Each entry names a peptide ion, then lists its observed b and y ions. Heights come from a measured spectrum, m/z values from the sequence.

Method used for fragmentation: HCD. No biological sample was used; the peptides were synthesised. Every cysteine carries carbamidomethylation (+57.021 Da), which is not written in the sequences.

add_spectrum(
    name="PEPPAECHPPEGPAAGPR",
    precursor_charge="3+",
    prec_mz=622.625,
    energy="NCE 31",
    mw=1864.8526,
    mass_to_charge=np.array([175.119, 227.103, 272.172, 324.155, 329.193, 400.230, 426.222, 474.749, 508.219, 543.278, 568.320, 621.288, 623.293, 625.342, 687.815, 723.333, 754.384, 771.860, 820.386, 851.437, 918.377, 948.490, 1015.430, 1085.549]),
    I=np.array([5, 48, 3, 3, 3, 3, 11, 97, 5, 4, 4, 3, 82, 15, 4, 14, 5, 59, 100, 21, 4, 41, 1, 3]),
    assignment=["y1", "b2", "y2", "b3", "y3", "y4", "y9++", "y10++", "b9++", "y11++", "y6", "b6", "y12++", "y7", "y13++", "y14++", "y8", "y15++", "y16++", "y9", "b8", "y10", "b9", "y11"]
)

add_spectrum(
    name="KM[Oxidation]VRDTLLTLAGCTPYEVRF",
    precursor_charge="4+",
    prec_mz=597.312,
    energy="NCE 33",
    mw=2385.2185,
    mass_to_charge=np.array([166.086, 322.187, 323.671, 357.184, 374.195, 405.711, 420.244, 421.256, 430.737, 439.252, 456.235, 487.279, 537.802, 550.298, 594.344, 629.863, 646.334, 658.374, 704.370, 713.362, 738.389, 747.382, 788.913, 810.414, 860.466, 911.462, 973.550, 1074.598, 1187.682]),
    I=np.array([26, 6, 1, 1, 2, 56, 4, 24, 5, 2, 7, 14, 56, 29, 54, 28, 4, 16, 1, 39, 5, 1, 3, 100, 4, 7, 7, 4, 2]),
    assignment=["y1", "y2", "b5++", "y5++", "b6++", "y6++", "b11+++", "y3", "b7++", "b12+++", "y7++", "b8++", "b9++", "y4", "b10++", "b11++", "b5", "b12++", "y18+++", "y5", "b13++", "b6", "b14++", "y6", "b7", "y7", "b8", "b9", "b10"]
)

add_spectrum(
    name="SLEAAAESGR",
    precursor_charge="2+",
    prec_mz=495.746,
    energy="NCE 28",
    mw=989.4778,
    mass_to_charge=np.array([175.119, 201.123, 232.140, 260.130, 295.648, 319.172, 330.166, 395.688, 401.203, 448.215, 452.230, 472.240, 519.252, 543.277, 590.289, 661.326, 790.369]),
    I=np.array([2, 71, 4, 2, 4, 21, 29, 4, 13, 31, 2, 6, 62, 2, 66, 87, 100]),
    assignment=["y1", "b2", "y2", "y5++", "y6++", "y3", "b3", "y8++", "b4", "y4", "y9++", "b5", "y5", "b6", "y6", "y7", "y8"]
)

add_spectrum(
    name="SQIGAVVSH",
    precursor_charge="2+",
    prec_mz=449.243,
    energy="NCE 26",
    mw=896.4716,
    mass_to_charge=np.array([156.077, 216.098, 243.109, 329.182, 341.698, 342.177, 386.203, 405.727, 441.246, 457.241, 512.283, 569.304, 682.388]),
    I=np.array([9, 100, 17, 12, 3, 9, 1, 1, 10, 2, 7, 66, 65]),
    assignment=["y1", "b2", "y2", "b3", "y7++", "y3", "b4", "y8++", "y4", "b5", "y5", "y6", "y7"]
)

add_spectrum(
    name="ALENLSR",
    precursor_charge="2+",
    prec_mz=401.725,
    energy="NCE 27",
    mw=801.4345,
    mass_to_charge=np.array([175.119, 185.128, 262.151, 314.171, 366.206, 375.235, 489.278, 618.321, 731.405]),
    I=np.array([4, 24, 10, 2, 5, 7, 34, 100, 5]),
    assignment=["y1", "b2", "y2", "b3", "y6++", "y3", "y4", "y5", "y6"]
)

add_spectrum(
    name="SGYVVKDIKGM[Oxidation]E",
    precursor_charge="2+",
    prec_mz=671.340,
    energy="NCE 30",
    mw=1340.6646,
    mass_to_charge=np.array([295.096, 308.124, 352.117, 407.193, 468.247, 480.212, 506.261, 517.781, 593.296, 597.813, 599.313, 627.824, 708.323, 749.383, 836.418, 862.467, 935.487, 990.562, 1034.555]),
    I=np.array([11, 100, 16, 68, 11, 21, 21, 21, 21, 16, 16, 5, 32, 21, 53, 16, 47, 5, 11]),
    assignment=["y2", "b3", "y3", "b4", "y8++", "y4", "b5", "y9++", "y5", "b11++", "y10++", "y11++", "y6", "b7", "y7", "b8", "y8", "b9", "y9"]
)

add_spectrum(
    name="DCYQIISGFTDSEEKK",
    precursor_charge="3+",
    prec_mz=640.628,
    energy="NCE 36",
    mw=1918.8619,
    mass_to_charge=np.array([147.113, 275.208, 276.065, 404.250, 439.128, 492.238, 520.748, 533.293, 564.264, 567.187, 620.325, 620.806, 677.348, 680.271, 735.352, 836.400, 983.468, 1040.490, 1127.521, 1240.606, 1353.690]),
    I=np.array([11, 24, 100, 16, 19, 4, 8, 8, 16, 38, 34, 3, 2, 24, 34, 57, 17, 42, 99, 34, 13]),
    assignment=["y1", "y2", "b2", "y3", "b3", "y8++", "y9++", "y4", "y10++", "b4", "y5", "y11++", "y12++", "b5", "y6", "y7", "y8", "y9", "y10", "y11", "y12"]
)